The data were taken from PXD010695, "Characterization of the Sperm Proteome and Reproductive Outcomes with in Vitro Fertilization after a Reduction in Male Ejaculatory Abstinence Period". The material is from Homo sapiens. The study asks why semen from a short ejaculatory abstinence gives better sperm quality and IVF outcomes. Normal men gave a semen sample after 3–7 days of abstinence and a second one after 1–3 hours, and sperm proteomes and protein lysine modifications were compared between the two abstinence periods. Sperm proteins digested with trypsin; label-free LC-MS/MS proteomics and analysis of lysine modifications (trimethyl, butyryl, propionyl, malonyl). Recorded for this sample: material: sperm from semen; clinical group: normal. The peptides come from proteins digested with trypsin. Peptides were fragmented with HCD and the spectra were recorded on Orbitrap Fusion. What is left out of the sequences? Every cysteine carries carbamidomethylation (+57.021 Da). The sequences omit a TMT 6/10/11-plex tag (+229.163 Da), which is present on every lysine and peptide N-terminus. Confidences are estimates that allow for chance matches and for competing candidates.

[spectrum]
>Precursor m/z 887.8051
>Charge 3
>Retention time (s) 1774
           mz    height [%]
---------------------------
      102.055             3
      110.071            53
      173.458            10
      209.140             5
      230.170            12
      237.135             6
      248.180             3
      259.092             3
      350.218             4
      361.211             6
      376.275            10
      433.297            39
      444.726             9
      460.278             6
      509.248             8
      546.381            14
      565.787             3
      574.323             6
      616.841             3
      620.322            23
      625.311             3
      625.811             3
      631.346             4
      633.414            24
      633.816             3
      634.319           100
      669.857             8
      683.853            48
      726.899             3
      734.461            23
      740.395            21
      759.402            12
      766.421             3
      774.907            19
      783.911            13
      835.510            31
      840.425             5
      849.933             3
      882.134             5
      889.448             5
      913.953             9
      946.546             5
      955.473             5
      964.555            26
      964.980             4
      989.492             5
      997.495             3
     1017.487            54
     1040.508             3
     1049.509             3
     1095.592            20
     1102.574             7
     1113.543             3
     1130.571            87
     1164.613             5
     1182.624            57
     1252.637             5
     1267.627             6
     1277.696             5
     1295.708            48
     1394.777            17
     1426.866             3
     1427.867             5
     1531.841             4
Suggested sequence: MVNGQEELHVISMETTSIGK
Match probability: 99%
Mods: only the fixed ones; Formula: C108[13C]8H195N27[15N]2O37S2; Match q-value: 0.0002; Species: Homo sapiens; Observed mass: 2660.393 Da
Matched peaks:
102.055 immonium E
110.071 immonium H
209.140 internal HV-CO
230.170 whole tag
237.135 internal HV
259.092 internal EE
350.218 internal LHV
361.211 b1
376.275 y1
433.297 y2
460.278 b2
546.381 y3
574.323 b3
625.311 b9-H2O^2
625.811 b9-NH3^2
631.346 b4
633.414 y4
634.319 b9^2
683.853 b10^2
734.461 y5
740.395 b11^2
759.402 b5
766.421 y12^2
774.907 b12-H2O^2
783.911 b12^2
835.510 y6
840.425 b13-H2O^2
882.134 precursor-NH3^3
913.953 b14^2
946.546 y7-H2O
955.473 b15-H2O^2
964.555 y7
989.492 a7
1017.487 b7
1049.509 b17-H2O^2
1095.592 y8
1102.574 a8
1113.543 b8-NH3
1130.571 b8
1164.613 y9-H2O
1182.624 y9
1267.627 b9
1277.696 y10-H2O
1295.708 y10
1394.777 y11
1531.841 y12